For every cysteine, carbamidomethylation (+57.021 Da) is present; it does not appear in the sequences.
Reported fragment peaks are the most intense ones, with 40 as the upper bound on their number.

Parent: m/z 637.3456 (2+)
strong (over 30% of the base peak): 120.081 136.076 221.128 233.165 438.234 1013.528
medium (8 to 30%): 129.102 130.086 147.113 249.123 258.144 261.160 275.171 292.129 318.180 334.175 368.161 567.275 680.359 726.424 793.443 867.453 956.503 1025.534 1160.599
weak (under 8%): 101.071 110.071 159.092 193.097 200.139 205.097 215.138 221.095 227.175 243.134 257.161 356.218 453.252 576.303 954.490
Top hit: IFGYLLEYQK (uncertain, 50%) or IFGYLIEYQK (uncertain, 50%)
Fragment matches for the leading candidate: immonium F at 120.081, a2+ at 233.165, y8+ at 1013.528, immonium Y at 136.076, y3+ at 438.234, b2+ at 261.160, y5+ at 680.359, y9+ at 1160.599, y6+ at 793.443, b3+ at 318.180, y4+ at 567.275, y1+ at 147.113, internal-GYL at 334.175, internal-YQ at 292.129, y1-H2O+ at 129.102, y7+ at 956.503, y2-NH3+ at 258.144, internal-FGY at 368.161, y1-NH3+ at 130.086, y2+ at 275.171, internal-LE at 243.134, immonium Q at 101.071, internal-FG at 205.097, internal-LL at 227.175, y2-H2O+ at 257.161, internal-LLE at 356.218, internal-LE-CO at 215.138

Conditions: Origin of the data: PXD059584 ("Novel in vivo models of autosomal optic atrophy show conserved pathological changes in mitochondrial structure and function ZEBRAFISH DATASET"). Sample species: Danio rerio. Recorded for this sample: material: larval heads. Protease for the digest: trypsin. Acquired on Q Exactive. Fragment peaks have been charge-reduced to 1+ wherever their charge could be determined.